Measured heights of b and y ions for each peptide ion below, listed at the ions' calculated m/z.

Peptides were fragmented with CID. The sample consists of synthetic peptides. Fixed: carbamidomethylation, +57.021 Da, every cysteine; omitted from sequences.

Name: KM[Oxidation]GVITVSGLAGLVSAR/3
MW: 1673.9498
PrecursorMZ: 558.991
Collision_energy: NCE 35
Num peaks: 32
175.119 3 y1
246.156 26 y2
333.188 46 y3
337.203 2 y7 2+
373.217 2 b7 2+
393.745 3 y8 2+
416.733 3 b8 2+
422.256 3 y9 2+
432.228 51 b4
445.244 5 b9 2+
465.772 3 y10 2+
501.786 26 b10 2+
515.306 4 y11 2+
537.305 81 b11 2+
545.341 27 y5
565.816 7 b12 2+
602.362 100 y6
622.358 67 b13 2+
646.359 3 b6
671.892 80 b14 2+
673.399 48 y7
700.417 1 y15 2+
715.408 87 b15 2+
745.428 5 b7
750.926 9 b16 2+
773.935 4 y16 2+
786.483 3 y8
832.460 2 b8
843.505 3 y9
889.481 4 b9
930.537 2 y10
1002.565 2 b10

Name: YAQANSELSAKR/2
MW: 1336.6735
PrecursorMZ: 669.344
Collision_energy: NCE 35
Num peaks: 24
235.108 10 b2
303.214 7 y2
363.166 23 b3
374.251 11 y3
434.203 14 b4
452.746 1 y8 2+
461.283 38 y4
488.265 6 y9 2+
548.246 9 b5
552.294 84 y10 2+
574.367 33 y5
587.812 53 y11 2+
635.278 4 b6
703.410 27 y6
764.321 5 b7
790.442 56 y7
877.405 6 b8
904.485 88 y8
964.437 2 b9
975.522 100 y9
1035.474 4 b10
1103.580 17 y10
1163.569 5 b11
1174.617 2 y11

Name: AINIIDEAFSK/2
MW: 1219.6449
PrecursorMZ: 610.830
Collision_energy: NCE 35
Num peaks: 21
185.128 7 b2
234.145 69 y2
299.171 37 b3
348.664 2 y6 2+
381.213 20 y3
412.255 45 b4
452.250 13 y4
461.748 8 y8 2+
518.769 15 y9 2+
525.340 34 b5
575.311 9 y10 2+
581.293 15 y5
640.366 6 b6
696.320 46 y6
769.409 6 b7
809.404 100 y7
840.446 14 b8
922.488 19 y8
987.515 86 b9
1036.531 45 y9
1074.547 29 b10

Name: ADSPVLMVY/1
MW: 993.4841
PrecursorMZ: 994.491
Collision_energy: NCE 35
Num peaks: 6
525.274 2 y4
583.309 7 b6
714.349 24 b7
721.395 5 y6
808.427 2 y7
813.417 100 b8

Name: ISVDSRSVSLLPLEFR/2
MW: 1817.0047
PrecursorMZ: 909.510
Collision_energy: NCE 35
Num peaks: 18
322.187 12 y2
658.352 3 b6
658.888 2 y11 2+
661.367 13 y5
702.404 100 y12 2+
759.917 2 y13 2+
774.451 6 y6
809.452 1 y14 2+
844.452 2 b8
887.535 3 y7
974.567 9 y8
1044.568 4 b10
1073.635 4 y9
1157.652 14 b11
1160.667 11 y10
1367.789 2 b13
1496.832 18 b14
1643.900 3 b15

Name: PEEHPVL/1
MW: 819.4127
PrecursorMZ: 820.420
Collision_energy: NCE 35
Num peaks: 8
328.223 12 y3
356.145 8 b3
465.282 29 y4
493.204 100 b4
590.257 9 b5
594.325 21 y5
689.325 56 b6
723.367 2 y6

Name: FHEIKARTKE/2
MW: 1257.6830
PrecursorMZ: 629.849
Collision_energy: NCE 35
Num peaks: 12
285.135 32 b2
377.203 3 y3
414.177 39 b3
492.275 3 b8 2+
527.261 14 b4
556.322 100 b9 2+
604.341 22 y5
726.393 2 b6
732.436 24 y6
845.520 21 y7
882.494 9 b7
974.563 34 y8

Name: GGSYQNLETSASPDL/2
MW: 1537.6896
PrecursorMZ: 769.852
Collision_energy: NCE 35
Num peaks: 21
247.129 3 y2
344.182 55 y3
365.146 2 b4
431.214 62 y4
493.204 11 b5
502.251 6 y5
589.283 25 y6
607.247 8 b6
690.330 67 y7
720.331 58 b7
819.373 100 y8
849.374 47 b8
932.457 20 y9
950.421 25 b9
1037.453 11 b10
1046.500 22 y10
1108.491 78 b11
1174.559 5 y11
1195.523 59 b12
1337.622 1 y12
1407.602 2 b14

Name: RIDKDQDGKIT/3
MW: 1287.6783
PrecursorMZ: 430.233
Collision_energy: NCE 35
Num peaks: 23
233.150 7 y2
257.161 2 b4 2+
267.150 1 y5 2+
270.192 3 b2
314.674 25 b5 2+
331.179 6 y6 2+
361.245 6 y3
378.704 8 b6 2+
385.219 37 b3
388.693 2 y7 2+
418.266 100 y4
436.217 4 b7 2+
464.728 1 b8 2+
510.254 2 y9 2+
513.314 11 b4
528.775 56 b9 2+
533.293 6 y5
566.796 72 y10 2+
585.317 47 b10 2+
628.341 11 b5
661.352 3 y6
871.427 2 b7
928.448 1 b8

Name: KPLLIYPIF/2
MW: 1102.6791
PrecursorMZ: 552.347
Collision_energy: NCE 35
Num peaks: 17
166.086 14 y1
226.155 3 b2
279.170 3 y2
339.239 3 b3
364.739 1 b6 2+
376.223 33 y3
413.265 60 b7 2+
452.323 9 b4
469.807 47 b8 2+
539.286 41 y4
565.407 51 b5
652.370 4 y5
728.471 55 b6
765.455 1 y6
825.523 8 b7
878.539 3 y7
938.607 100 b8

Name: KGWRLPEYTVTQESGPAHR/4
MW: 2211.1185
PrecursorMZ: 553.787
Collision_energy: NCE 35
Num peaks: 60
175.119 6 y1
240.638 18 y4 2+
251.793 1 y7 3+
269.148 11 y5 2+
294.479 2 y8 3+
312.178 19 y2
321.198 2 b5 2+
328.162 3 y9 3+
344.187 2 b8 3+
361.184 3 y10 3+
369.724 2 b6 2+
372.203 1 b3
377.186 6 y7 2+
377.870 1 b9 3+
383.215 9 y3
394.867 2 y11 3+
410.893 2 b10 3+
434.245 5 b7 2+
441.215 5 y8 2+
444.575 6 b11 3+
449.221 3 y12 3+
480.268 44 y4
487.261 7 b12 3+
491.739 9 y9 2+
492.236 6 y13 3+
515.777 5 b8 2+
524.586 11 y14 3+
528.304 11 b4
530.275 10 b13 3+
537.289 61 y5
541.273 28 y10 2+
559.286 2 b14 3+
562.281 2 y15 3+
566.301 14 b9 2+
578.293 5 b15 3+
591.797 6 y11 2+
610.644 2 b16 3+
614.315 6 y16 3+
615.835 65 b10 2+
624.321 48 y6
634.323 2 b17 3+
641.388 5 b5
666.359 37 b11 2+
673.328 7 y12 2+
676.341 8 y17 3+
680.010 15 b18 3+
695.348 100 y18 3+
730.388 26 b12 2+
737.850 4 y13 2+
738.441 4 b6
753.364 22 y7
786.376 13 y14 2+
794.910 38 b13 2+
838.426 8 b14 2+
866.936 5 b15 2+
867.484 6 b7
881.422 2 y8
920.969 1 y16 2+
950.981 2 b17 2+
982.470 1 y9

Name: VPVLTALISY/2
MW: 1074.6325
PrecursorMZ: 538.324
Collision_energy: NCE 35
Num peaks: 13
182.081 30 y1
269.113 74 y2
382.197 9 y3
409.281 4 b4
495.281 12 y4
510.329 21 b5
566.318 8 y5
581.366 1 b6
667.366 6 y6
694.450 12 b7
780.450 6 y7
807.534 100 b8
894.566 32 b9

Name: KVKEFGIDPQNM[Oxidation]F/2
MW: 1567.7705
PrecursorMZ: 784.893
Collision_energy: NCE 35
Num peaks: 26
313.122 2 y2
356.266 1 b3
427.165 5 y3
459.258 1 b8 2+
485.308 4 b4
507.785 1 b9 2+
555.223 2 y4
571.814 2 b10 2+
628.835 4 b11 2+
632.377 5 b5
652.276 77 y5
671.311 4 y11 2+
689.398 3 b6
702.353 23 b12 2+
720.845 6 y12 2+
767.303 43 y6
802.482 18 b7
880.387 1 y7
917.509 100 b8
937.408 4 y8
1014.562 1 b9
1084.477 4 y9
1142.620 5 b10
1213.519 2 y10
1256.663 2 b11
1341.614 2 y11